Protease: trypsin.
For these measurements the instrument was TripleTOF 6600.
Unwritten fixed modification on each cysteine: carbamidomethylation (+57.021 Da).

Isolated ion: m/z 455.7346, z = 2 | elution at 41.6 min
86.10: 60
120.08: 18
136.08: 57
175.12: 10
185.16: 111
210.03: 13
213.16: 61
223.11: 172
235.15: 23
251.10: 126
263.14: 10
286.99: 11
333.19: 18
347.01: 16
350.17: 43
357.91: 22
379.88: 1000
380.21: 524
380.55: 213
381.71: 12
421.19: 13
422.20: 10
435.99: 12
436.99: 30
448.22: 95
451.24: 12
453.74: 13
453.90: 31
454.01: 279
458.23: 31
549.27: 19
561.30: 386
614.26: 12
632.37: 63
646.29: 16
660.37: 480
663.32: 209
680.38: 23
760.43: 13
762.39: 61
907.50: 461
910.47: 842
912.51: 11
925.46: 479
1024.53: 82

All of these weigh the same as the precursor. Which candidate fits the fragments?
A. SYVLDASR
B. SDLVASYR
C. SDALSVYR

Best fit: A
b and y ions with a match: 7 for A, 1 for B and 1 for C.

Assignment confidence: 0.99
Marked peaks: 86.10 immonium L/I | 136.08 immonium Y | 175.12 y1 | 223.11 a2 | 251.10 b2 | 333.19 y3 | 350.17 b3 | 448.22 y4 | 561.30 y5 | 660.37 y6 | 910.47 prec